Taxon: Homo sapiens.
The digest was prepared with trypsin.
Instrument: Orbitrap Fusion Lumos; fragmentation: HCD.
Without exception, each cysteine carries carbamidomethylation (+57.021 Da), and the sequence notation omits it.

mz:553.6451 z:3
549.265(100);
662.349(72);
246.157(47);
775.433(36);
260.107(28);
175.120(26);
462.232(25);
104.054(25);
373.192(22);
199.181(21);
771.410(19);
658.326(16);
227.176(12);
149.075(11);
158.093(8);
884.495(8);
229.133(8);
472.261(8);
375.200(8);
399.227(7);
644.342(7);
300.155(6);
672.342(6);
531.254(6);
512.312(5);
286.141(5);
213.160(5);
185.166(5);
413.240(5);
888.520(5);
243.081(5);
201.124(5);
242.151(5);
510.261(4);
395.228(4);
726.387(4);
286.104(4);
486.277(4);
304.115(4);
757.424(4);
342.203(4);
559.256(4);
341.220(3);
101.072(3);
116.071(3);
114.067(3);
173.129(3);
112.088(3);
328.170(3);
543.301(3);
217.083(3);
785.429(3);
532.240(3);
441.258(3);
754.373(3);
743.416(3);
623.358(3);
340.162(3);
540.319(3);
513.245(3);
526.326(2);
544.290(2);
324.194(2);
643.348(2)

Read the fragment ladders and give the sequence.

The 3+ precursor ion, m/z 553.6451, has neutral mass 1657.913 Da.

y ladder, starting at 19.018 for water plus a proton, read from the C-terminus:
y1 175.120: +156.102 = R
y2 246.157: +71.037 = A
y3 375.200: +129.043 = E
y4 462.232: +87.032 = S
y5 549.265: +87.033 = S
y6 662.349: +113.084 = L/I
y7 775.433: +113.084 = L/I
y8 888.520: +113.087 = L/I
What remains between the final y ion and the whole peptide (MH+)? 770.40 = an unassigned stretch

Starting from a proton (1.007), the b series reads from the N-terminus:
b2 260.107: +259.100 = possibly C(+57.02) + V, or M + Q
b3 373.192: +113.085 = L/I
b4 472.261: +99.069 = V
b5 543.301: +71.040 = A
b6 658.326: +115.025 = D
b7 771.410: +113.084 = L/I
b8 884.495: +113.085 = L/I

So far the sequence reads <259.100>LVADLLLLSSEAR, with masses in place of the unread parts. Read L as L or I.

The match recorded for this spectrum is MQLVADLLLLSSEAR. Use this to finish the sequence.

259.100: MQ, 259.099 by calculation
The whole peptide comes to 1657.907 Da, against 1657.913 measured.

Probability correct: 0.99
Peak annotations: 549.27 y5; 662.35 y6; 246.16 y2; 775.43 y7; 260.11 b2; 175.12 y1; 462.23 y4; 104.05 immonium M; 373.19 b3; 199.18 int. LL-CO; 771.41 b7; 658.33 b6; 227.18 int. LL; 158.09 y1-NH3; 884.50 b8; 229.13 y2-NH3; 472.26 b4; 375.20 y3; 399.23 int. LVAD; 644.34 y6-H2O; 300.16 int. ADL; 531.25 y5-H2O; 286.14 int. VAD; 213.16 int. LV; 185.17 int. LV-CO; 413.24 int. ADLL; 888.52 y8; 243.08 b2-NH3; 201.12 int. LS; 242.15 int. QL; 286.10 int. SSE-H2O; 304.12 int. SSE; 757.42 y7-H2O; 342.20 int. DLL; 341.22 int. QLV; 101.07 immonium Q; 173.13 int. LS-CO; 112.09 immonium R-NH3; 543.30 b5; 217.08 int. SE; 532.24 y5-NH3; 743.42 a7